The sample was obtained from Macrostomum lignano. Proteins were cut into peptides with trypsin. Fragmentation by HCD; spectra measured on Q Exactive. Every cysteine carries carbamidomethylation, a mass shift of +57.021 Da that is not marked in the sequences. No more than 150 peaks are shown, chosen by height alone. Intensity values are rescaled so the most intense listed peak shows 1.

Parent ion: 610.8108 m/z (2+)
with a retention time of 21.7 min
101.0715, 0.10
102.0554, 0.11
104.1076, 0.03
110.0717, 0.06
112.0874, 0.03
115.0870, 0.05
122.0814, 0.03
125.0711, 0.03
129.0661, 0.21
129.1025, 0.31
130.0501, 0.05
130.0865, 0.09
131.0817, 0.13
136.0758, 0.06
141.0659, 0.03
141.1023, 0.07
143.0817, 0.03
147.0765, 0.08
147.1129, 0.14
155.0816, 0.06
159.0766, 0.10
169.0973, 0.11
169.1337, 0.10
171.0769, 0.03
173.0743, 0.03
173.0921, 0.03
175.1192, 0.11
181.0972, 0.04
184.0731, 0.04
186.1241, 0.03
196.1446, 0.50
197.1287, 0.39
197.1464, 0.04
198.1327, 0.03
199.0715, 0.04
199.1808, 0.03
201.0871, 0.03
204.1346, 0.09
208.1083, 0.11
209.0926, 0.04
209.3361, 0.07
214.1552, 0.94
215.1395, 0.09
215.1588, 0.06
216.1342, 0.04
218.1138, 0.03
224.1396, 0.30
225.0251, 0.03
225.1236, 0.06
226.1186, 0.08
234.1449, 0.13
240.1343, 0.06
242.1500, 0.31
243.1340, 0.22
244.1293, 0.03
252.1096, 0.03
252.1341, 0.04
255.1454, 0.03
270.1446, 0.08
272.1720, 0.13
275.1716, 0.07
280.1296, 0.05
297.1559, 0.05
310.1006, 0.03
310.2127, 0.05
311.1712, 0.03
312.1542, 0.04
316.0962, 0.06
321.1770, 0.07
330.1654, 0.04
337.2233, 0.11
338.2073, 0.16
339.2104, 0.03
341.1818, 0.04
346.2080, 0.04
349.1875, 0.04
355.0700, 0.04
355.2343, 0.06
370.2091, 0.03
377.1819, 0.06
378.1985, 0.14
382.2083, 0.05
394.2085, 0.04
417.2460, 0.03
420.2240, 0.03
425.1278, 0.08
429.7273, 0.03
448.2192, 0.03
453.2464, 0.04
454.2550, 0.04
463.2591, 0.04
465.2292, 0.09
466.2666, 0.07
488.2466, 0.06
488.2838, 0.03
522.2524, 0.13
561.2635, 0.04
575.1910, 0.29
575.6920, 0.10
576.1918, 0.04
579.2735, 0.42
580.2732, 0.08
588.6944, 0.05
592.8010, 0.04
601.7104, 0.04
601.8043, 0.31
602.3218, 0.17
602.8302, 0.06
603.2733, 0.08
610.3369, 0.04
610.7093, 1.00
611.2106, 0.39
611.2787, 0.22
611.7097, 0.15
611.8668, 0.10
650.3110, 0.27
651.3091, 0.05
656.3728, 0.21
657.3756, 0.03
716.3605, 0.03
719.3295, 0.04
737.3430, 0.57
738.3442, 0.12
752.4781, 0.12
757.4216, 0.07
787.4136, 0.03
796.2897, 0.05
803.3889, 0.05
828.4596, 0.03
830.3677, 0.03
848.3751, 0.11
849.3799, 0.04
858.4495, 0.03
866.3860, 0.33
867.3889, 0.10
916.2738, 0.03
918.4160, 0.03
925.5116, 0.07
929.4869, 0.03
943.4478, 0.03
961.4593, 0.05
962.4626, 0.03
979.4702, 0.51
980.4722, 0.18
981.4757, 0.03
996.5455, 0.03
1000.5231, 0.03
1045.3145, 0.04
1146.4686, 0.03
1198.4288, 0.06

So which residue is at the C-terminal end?
Lysine (K)

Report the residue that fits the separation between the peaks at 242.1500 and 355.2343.
The step is 113.0843; leucine or isoleucine (L/I) has residue mass 113.0841 and matches it.

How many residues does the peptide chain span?
13 amino acid residues.

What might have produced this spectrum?
QILESAGGSGSSK
Est. probability: 99%

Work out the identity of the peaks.
| m/z | ion |
|---|---|
| 101.07 | a1 |
| 102.06 | imm. E |
| 129.07 | AG internal |
| 129.10 | y1-H2O |
| 130.09 | y1-NH3 |
| 131.08 | SA-CO internal |
| 141.07 | SA-H2O internal |
| 147.11 | y1 |
| 159.08 | SA internal |
| 214.16 | a2 |
| 215.14 | LE-CO internal |
| 215.16 | a2 isotope |
| 216.13 | y2-H2O |
| 224.14 | b2-H2O |
| 225.12 | b2-NH3 |
| 234.14 | y2 |
| 242.15 | b2 |
| 243.13 | LE internal |
| 312.15 | LES-H2O internal |
| 321.18 | y3 |
| 330.17 | LES internal |
| 337.22 | b3-H2O |
| 338.21 | b3-NH3 |
| 339.21 | b3-NH3 isotope |
| 355.23 | b3 |
| 378.20 | y4 |
| 465.23 | y5 |
| 466.27 | b4-H2O |
| 522.25 | y6 |
| 561.26 | y7-H2O |
| 579.27 | y7 |
| 580.27 | y7 isotope |
| 601.80 | p-H2O^2 |
| 650.31 | y8 |
| 651.31 | y8 isotope |
| 719.33 | y9-H2O |
| 737.34 | y9 |
| 738.34 | y9 isotope |
| 848.38 | y10-H2O |
| 849.38 | y10-H2O isotope |
| 866.39 | y10 |
| 867.39 | y10 isotope |
| 961.46 | y11-H2O |
| 962.46 | y11-H2O isotope |
| 979.47 | y11 |
| 980.47 | y11 isotope |
| 981.48 | y11 2nd isotope |
Likely co-fragmented peptide: QPAPATPAAAAAGK (2+), giving y2 204.13, b2 226.12, y3 275.17, b3 297.16, y4 346.21, b4 394.21, y5 417.25, y6 488.28, y8 656.37, y9 757.42, y10 828.46, y11 925.51, y12 996.55